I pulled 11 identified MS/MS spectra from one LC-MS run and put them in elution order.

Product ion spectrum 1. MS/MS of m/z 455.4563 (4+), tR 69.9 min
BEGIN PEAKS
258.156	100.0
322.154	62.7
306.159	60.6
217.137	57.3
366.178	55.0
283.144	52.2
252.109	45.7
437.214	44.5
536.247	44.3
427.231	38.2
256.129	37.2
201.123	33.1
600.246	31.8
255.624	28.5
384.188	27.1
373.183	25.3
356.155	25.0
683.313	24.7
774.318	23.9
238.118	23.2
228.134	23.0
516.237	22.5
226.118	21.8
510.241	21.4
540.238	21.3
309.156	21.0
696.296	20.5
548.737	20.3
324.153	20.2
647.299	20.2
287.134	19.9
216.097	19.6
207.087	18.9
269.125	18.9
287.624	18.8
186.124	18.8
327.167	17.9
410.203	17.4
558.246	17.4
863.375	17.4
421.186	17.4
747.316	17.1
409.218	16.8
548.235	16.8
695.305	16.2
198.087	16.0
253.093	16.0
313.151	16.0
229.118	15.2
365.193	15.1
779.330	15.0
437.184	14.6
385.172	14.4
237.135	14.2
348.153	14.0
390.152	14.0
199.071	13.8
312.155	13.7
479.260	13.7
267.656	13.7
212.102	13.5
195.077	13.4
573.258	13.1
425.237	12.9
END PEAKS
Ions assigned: 306.159 -> y(2); 421.186 -> y(3); 558.246 -> y(4); 695.305 -> y(5); 348.153 -> y(5)^2; 540.238 -> y(9)^2; 312.155 -> b(3)-CH4SO; 425.237 -> b(4)-CH4SO
Peptide: M(+15.99)LDIHNPATDHHDMR
Estimated confidence: high, 85%

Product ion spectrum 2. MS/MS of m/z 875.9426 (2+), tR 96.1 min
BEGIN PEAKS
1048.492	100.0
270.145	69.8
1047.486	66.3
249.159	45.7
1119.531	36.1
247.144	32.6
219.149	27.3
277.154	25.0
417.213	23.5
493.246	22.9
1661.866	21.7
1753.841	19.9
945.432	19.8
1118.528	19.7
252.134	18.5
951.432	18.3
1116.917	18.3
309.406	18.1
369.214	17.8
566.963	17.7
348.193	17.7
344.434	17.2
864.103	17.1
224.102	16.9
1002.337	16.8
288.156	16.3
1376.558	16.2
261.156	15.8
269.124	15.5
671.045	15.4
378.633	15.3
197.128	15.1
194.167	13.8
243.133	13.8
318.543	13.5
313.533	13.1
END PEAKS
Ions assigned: 261.156 -> y(3); 493.246 -> y(5); 1047.486 -> y(12); 1118.528 -> y(13); 288.156 -> b(3); 270.145 -> b(3)-H2O; 369.214 -> b(4)-H2O; 269.124 -> internal PGN; 348.193 -> internal TVF
Peptide: VSTVFVAPGNGGTATMGGK
Estimated confidence: high, 90%

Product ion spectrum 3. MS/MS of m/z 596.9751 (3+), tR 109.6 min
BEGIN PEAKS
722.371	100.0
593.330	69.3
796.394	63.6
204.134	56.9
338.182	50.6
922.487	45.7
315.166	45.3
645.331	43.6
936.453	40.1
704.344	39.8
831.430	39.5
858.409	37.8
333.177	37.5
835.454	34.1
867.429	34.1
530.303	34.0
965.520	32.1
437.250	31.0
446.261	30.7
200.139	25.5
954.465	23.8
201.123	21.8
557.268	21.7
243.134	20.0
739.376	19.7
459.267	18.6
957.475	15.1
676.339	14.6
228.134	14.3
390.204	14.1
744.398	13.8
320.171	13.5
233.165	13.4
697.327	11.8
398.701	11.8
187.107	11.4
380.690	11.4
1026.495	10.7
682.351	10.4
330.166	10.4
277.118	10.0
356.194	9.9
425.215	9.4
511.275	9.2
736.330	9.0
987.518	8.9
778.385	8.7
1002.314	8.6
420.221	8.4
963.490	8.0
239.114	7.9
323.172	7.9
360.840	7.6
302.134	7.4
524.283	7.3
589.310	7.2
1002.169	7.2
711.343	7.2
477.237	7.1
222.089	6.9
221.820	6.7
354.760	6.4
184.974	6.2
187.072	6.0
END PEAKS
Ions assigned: 204.134 -> y(2); 333.177 -> y(3); 446.261 -> y(4); 593.330 -> y(5); 722.371 -> y(6); 835.454 -> y(7); 922.487 -> y(8); 201.123 -> b(2); 338.182 -> b(3); 437.250 -> b(4); 524.283 -> b(5); 682.351 -> b(7); 739.376 -> b(8); 796.394 -> b(9); 398.701 -> b(9)^2; 867.429 -> b(10); 954.465 -> b(11); 187.107 -> y(2)-NH3; 315.166 -> y(3)-H2O; 320.171 -> b(3)-H2O; 778.385 -> b(9)-H2O; 425.215 -> b(10)-H2O^2; 936.453 -> b(11)-H2O; 187.072 -> internal EG; 239.114 -> internal TH; 243.134 -> internal LE; 277.118 -> internal EF; 330.166 -> internal SLE; 390.204 -> internal LEF; 477.237 -> internal SLEF
Peptide: VTHVSTGGGASLEFLEGK
Estimated confidence: very high, 99%

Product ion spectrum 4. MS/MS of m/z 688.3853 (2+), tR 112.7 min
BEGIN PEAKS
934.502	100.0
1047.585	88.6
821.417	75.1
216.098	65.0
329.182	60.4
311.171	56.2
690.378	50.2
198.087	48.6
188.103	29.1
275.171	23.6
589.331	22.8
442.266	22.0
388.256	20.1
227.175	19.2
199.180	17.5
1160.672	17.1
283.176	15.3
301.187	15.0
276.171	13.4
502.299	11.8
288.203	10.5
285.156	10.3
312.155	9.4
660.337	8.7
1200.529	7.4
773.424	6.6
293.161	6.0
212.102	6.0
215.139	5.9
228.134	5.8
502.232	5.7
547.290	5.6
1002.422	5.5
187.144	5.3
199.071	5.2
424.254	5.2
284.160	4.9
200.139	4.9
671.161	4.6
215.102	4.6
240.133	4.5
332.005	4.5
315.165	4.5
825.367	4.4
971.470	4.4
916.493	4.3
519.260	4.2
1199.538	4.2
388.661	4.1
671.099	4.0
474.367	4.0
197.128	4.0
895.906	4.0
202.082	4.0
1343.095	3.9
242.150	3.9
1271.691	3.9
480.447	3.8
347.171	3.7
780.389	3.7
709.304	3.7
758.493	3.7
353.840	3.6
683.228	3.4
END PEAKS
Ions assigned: 275.171 -> y(3); 388.256 -> y(4); 502.299 -> y(5); 589.331 -> y(6); 690.378 -> y(7); 821.417 -> y(8); 934.502 -> y(9); 1047.585 -> y(10); 1160.672 -> y(11); 216.098 -> b(2); 329.182 -> b(3); 442.266 -> b(4); 200.139 -> y(2)-H2O; 916.493 -> y(9)-H2O; 198.087 -> b(2)-H2O; 199.071 -> b(2)-NH3; 311.171 -> b(3)-H2O; 312.155 -> b(3)-NH3; 424.254 -> b(4)-H2O; 188.103 -> a(2); 301.187 -> a(3); 187.144 -> internal TI-CO; 197.128 -> internal TI-H2O; 199.180 -> internal II-CO; 202.082 -> internal SN; 215.139 -> internal TI; 227.175 -> internal II; 228.134 -> internal NI; 242.150 -> internal IGA; 285.156 -> internal NIG; 315.165 -> internal SNI
Peptide: NTIIIMTSNIGAK
Estimated confidence: very high, 99%

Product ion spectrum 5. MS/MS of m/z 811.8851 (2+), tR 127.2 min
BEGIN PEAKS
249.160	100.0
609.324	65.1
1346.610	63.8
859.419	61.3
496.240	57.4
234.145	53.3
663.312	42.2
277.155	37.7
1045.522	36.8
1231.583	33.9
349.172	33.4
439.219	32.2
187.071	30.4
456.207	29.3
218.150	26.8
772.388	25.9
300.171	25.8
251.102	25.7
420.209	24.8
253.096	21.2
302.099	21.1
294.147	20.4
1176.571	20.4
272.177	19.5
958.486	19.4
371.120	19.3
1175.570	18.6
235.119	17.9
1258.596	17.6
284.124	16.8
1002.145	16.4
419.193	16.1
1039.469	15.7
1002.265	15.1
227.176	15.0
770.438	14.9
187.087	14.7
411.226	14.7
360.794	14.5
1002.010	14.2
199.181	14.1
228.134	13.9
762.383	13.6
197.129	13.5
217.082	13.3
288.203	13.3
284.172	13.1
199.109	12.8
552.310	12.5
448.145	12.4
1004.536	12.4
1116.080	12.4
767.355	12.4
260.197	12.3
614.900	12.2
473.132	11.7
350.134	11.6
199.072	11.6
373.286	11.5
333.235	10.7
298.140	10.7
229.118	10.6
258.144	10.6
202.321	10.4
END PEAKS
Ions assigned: 234.145 -> y(2); 349.172 -> y(3); 496.240 -> y(4); 609.324 -> y(5); 772.388 -> y(6); 859.419 -> y(7); 958.486 -> y(8); 1045.522 -> y(9); 1231.583 -> y(11); 1346.610 -> y(12); 277.155 -> b(2); 249.160 -> a(2); 187.071 -> internal GE; 199.072 -> internal ES-H2O; 217.082 -> internal ES; 251.102 -> internal SY; 302.099 -> internal DGE; 350.134 -> internal FDS
Peptide: IYDGESVSYLFDSK
Estimated confidence: very high, 99%
Probably co-isolated: IWM(+15.99)NGELVGWSDAK [z=2] - 218.150 -> y(2); 300.171 -> b(2); 420.209 -> y(4); 663.312 -> y(6); 762.383 -> y(7); 1175.570 -> y(11)

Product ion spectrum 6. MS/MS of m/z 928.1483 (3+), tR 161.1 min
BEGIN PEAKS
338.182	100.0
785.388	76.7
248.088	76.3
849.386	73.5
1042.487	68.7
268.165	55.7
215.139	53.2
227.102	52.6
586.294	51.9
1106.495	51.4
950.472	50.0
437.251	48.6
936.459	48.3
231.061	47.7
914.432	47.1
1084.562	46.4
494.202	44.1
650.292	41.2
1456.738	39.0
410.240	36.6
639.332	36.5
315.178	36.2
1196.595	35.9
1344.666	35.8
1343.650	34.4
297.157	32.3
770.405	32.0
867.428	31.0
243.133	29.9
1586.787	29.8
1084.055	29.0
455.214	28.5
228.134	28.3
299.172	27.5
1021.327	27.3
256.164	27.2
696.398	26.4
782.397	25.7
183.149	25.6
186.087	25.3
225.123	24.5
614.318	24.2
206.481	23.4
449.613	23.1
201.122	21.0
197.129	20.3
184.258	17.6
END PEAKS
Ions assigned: 248.088 -> y(2); 770.405 -> y(8); 201.122 -> b(2); 338.182 -> b(3); 437.251 -> b(4); 867.428 -> b(10); 1196.595 -> b(13); 1343.650 -> b(14); 1456.738 -> b(15); 950.472 -> b(19)^2; 1084.055 -> b(22)^2; 231.061 -> y(2)-NH3; 936.459 -> b(11)-H2O; 186.087 -> internal GGA; 256.164 -> internal IAA; 268.165 -> internal LPG; 299.172 -> internal ALN; 410.240 -> internal PGIAA; 1084.562 -> b(22)^2 isotope
Peptide: VTHVSTGGGASLEFLEGKELPGIAALND
Estimated confidence: high, 90%
Probably co-isolated: KIPELDALTM(+15.99)SYNAIQEGAAGVDM(+15.99)GR [z=3] - 494.202 -> y(4); 650.292 -> y(6); 849.386 -> y(9); 1106.495 -> y(11)

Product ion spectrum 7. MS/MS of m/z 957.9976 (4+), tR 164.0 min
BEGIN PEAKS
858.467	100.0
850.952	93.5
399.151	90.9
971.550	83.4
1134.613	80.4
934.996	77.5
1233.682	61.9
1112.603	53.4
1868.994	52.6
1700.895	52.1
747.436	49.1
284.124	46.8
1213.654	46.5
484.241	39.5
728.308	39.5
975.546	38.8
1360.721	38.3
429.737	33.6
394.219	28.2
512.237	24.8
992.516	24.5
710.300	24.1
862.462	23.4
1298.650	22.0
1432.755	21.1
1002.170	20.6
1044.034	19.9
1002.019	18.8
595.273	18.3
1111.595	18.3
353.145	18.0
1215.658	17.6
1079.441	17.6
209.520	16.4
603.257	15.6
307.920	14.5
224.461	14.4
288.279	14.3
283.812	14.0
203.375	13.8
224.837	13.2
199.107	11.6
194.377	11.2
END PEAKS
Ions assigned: 747.436 -> y(7); 862.462 -> y(8); 975.546 -> y(9); 1112.603 -> y(10); 1213.654 -> y(11); 1360.721 -> y(12); 1700.895 -> y(16); 850.952 -> y(16)^2; 1868.994 -> y(18); 934.996 -> y(18)^2; 992.516 -> y(19)^2; 1298.650 -> y(25)^2; 394.219 -> b(8)^2; 858.467 -> b(9); 429.737 -> b(9)^2; 971.550 -> b(10); 1134.613 -> b(11); 1233.682 -> b(12); 284.124 -> internal PAD; 399.151 -> internal PADD; 512.237 -> internal PADDL
Peptide: KGSVTSVQAIYVPADDLTDPAPATAFTHLDATTVLSR
Estimated confidence: high, 90%

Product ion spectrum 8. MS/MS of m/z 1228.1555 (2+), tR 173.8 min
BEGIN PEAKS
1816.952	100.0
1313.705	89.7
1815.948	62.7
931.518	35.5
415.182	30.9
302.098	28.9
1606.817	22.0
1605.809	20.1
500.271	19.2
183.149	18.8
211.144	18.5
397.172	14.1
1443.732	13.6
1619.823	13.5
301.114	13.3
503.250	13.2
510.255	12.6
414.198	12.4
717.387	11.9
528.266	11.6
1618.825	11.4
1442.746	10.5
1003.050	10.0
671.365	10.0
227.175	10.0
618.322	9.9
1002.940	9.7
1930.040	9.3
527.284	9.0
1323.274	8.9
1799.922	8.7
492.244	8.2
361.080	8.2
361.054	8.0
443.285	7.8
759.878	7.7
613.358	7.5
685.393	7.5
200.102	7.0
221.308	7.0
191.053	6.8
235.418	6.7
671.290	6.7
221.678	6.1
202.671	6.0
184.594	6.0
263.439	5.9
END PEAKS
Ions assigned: 618.322 -> y(5); 717.387 -> y(6); 931.518 -> y(8); 1313.705 -> y(12); 1442.746 -> y(13); 1605.809 -> y(14); 1815.948 -> y(16); 227.175 -> b(2); 527.284 -> b(5); 510.255 -> b(5)-NH3; 301.114 -> internal NGE; 414.198 -> internal LNGE; 503.250 -> internal PIYE; 1606.817 -> y(14) isotope; 1816.952 -> y(16) isotope
Peptide: LLNGEIPIYEPGLDTIVSENLR
Estimated confidence: high, 90%

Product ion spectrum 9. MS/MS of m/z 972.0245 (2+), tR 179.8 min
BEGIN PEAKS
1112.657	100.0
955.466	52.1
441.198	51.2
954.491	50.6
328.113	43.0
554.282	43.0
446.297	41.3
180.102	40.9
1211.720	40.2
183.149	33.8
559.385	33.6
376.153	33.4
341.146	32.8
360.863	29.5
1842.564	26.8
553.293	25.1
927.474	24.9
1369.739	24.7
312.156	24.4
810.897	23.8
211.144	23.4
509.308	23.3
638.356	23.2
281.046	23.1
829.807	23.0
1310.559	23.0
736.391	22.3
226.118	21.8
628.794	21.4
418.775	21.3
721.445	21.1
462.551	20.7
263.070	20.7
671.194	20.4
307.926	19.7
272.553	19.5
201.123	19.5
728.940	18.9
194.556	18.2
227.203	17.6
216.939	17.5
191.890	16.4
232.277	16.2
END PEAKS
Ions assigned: 446.297 -> y(4); 559.385 -> y(5); 1112.657 -> y(10); 1211.720 -> y(11); 376.153 -> b(3); 312.156 -> b(3)-CH4SO; 441.198 -> b(4)-CH4SO
Peptide: IM(+15.99)DEGGLVPDDLIISLVK
Estimated confidence: high, 90%

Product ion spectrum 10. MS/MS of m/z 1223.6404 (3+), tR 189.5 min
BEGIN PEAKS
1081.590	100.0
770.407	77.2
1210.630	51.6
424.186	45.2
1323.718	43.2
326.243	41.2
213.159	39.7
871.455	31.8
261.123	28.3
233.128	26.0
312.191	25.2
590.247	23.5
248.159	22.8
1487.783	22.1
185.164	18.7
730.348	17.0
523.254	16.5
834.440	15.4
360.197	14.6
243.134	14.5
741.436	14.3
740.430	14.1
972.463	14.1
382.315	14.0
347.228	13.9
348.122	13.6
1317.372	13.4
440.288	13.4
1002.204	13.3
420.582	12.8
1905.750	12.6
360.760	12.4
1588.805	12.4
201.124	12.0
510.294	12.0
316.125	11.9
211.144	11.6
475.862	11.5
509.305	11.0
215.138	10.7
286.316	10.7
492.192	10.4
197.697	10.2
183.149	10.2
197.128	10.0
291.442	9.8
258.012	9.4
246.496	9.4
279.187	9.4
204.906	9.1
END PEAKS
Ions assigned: 248.159 -> y(2); 347.228 -> y(3); 510.294 -> y(4); 770.407 -> y(6); 871.455 -> y(7); 1081.590 -> y(9); 1210.630 -> y(10); 1323.718 -> y(11); 213.159 -> b(2); 326.243 -> b(3); 740.430 -> b(7); 185.164 -> a(2); 183.149 -> internal PI-CO; 197.128 -> internal TI-H2O; 201.124 -> internal VT; 211.144 -> internal PI; 215.138 -> internal TI; 233.128 -> internal PY-CO; 243.134 -> internal IE; 261.123 -> internal PY; 312.191 -> internal PIT; 316.125 -> internal NSN; 348.122 -> internal MTD; 424.186 -> internal PYY; 440.288 -> internal ILVN; 523.254 -> internal PYYV
Peptide: VILVNSNPATIMTDIELADATYIEPITPYYVTK
Estimated confidence: high, 90%

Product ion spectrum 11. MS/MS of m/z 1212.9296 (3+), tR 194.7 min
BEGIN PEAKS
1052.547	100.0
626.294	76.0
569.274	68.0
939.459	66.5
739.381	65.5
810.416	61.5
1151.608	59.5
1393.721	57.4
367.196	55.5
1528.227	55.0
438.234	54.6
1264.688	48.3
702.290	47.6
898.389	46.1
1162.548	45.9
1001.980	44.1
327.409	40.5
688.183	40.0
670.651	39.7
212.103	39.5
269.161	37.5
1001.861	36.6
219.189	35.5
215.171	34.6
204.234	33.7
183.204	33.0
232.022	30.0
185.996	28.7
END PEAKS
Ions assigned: 367.196 -> y(3); 438.234 -> y(4); 569.274 -> y(5); 626.294 -> y(6); 739.381 -> y(7); 810.416 -> y(8); 939.459 -> y(9); 1052.547 -> y(10); 1151.608 -> y(11); 1264.688 -> y(12); 1393.721 -> y(13); 212.103 -> internal PN
Peptide: GLSTAVGDEGGFAPNVESNEQAIELVIEAIGMAGYK
Estimated confidence: high, 90%

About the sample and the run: The sample was prepared from Chlorobaculum tepidum TLS. Sample conditions: material: whole cell lysate; time: 20 hours post incubation. The proteins had been digested by trypsin. The data were collected using HCD fragmentation.